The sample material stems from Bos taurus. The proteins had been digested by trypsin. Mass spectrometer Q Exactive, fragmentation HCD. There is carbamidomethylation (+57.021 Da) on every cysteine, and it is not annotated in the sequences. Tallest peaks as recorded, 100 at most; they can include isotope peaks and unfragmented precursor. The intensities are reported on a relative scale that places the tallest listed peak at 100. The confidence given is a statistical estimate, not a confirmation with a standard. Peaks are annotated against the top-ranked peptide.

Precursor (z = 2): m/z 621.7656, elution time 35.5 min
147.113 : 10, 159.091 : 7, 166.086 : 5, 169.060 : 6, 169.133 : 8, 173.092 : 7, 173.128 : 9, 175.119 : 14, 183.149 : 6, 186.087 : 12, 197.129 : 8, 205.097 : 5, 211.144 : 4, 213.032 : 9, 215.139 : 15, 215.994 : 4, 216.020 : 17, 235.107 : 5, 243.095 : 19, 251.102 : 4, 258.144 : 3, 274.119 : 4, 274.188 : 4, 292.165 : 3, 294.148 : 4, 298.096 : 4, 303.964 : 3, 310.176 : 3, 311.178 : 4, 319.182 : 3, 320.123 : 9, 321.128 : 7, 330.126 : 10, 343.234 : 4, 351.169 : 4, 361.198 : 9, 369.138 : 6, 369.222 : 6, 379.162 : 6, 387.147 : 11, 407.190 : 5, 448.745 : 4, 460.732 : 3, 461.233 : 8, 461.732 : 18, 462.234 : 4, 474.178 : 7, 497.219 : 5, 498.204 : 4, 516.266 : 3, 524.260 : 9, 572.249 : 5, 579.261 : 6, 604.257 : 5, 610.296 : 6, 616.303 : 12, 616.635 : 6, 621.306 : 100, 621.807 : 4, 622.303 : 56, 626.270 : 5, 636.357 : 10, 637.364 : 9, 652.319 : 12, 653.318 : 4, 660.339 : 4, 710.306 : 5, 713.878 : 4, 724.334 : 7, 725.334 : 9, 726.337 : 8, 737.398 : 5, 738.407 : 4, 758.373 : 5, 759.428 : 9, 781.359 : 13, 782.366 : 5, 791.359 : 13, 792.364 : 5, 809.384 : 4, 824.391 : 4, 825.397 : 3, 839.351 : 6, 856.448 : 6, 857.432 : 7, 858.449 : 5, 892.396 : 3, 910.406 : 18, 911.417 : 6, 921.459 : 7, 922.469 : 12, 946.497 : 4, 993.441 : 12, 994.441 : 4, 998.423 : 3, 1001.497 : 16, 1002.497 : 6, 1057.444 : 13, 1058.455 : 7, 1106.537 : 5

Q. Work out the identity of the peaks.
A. y1 +R at 175.119 | y2 +W at 361.198 | y3 +Y at 524.260 | y4 +Q at 652.319 | y5 +E at 781.359 | y6 +E at 910.406 | y7 +M[+15.9949] at 1057.444 | b2 +GQ at 186.087 | y6-H2O at 892.396 | y7-CH4SO at 993.441 | b2-NH3 at 169.060 | W immonium at 159.091 | y4 isotope at 653.318 | y5 isotope at 782.366 | y6 isotope at 911.417 | y7-CH4SO isotope at 994.441 | y7 isotope at 1058.455

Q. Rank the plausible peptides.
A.
* GQM[+15.9949]EEQYWR (very strong, 99%)

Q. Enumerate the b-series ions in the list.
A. b2.